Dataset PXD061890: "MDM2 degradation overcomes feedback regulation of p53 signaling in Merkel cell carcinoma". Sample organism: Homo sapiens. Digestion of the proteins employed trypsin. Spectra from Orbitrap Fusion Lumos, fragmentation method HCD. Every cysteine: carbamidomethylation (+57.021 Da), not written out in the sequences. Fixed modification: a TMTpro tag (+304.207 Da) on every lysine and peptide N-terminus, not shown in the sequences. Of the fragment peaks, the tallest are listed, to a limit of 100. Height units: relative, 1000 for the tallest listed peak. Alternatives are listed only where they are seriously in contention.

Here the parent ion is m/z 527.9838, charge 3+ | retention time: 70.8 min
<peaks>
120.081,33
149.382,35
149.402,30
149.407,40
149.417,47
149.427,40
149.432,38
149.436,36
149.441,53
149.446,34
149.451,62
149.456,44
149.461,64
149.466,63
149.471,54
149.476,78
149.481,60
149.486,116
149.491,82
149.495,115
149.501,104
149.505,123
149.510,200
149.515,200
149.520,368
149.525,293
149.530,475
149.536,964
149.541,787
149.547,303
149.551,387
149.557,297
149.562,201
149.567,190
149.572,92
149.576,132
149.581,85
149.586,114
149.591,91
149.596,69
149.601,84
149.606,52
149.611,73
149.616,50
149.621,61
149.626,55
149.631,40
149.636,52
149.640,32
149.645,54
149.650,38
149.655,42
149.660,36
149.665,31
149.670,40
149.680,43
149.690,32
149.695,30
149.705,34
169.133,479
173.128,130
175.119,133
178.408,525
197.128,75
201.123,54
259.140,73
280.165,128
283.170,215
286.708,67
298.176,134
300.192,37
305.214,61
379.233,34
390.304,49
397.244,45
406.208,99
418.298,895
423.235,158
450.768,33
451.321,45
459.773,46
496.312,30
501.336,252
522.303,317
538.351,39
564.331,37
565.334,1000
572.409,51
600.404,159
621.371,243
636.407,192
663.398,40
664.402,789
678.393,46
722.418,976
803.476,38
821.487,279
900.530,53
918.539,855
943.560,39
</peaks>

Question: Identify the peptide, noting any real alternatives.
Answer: LM(ox)VPVTVVFTR 0.99

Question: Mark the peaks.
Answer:
175.119: y1
423.235: y3
522.303: y4
621.371: y5
722.418: y6
821.487: y7
918.539: y8
459.773: y8^2
418.298: b1
565.334: b2
664.402: b3
259.140: y2-NH3
406.208: y3-NH3
803.476: y7-H2O
900.530: y8-H2O
450.768: y8-H2O^2
501.336: b2-CH4SO
600.404: b3-CH4SO
943.560: b6-H2O
390.304: a1
636.407: a3
280.165: internal PVT-H2O
298.176: internal PVT
300.192: internal VTV
397.244: internal VPVT
496.312: internal PVTVV
120.081: F immonium
305.214: intact tag

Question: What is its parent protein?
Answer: GPI-anchor transamidase component PIGS (PIGS, Q96S52), residues 61 to 71.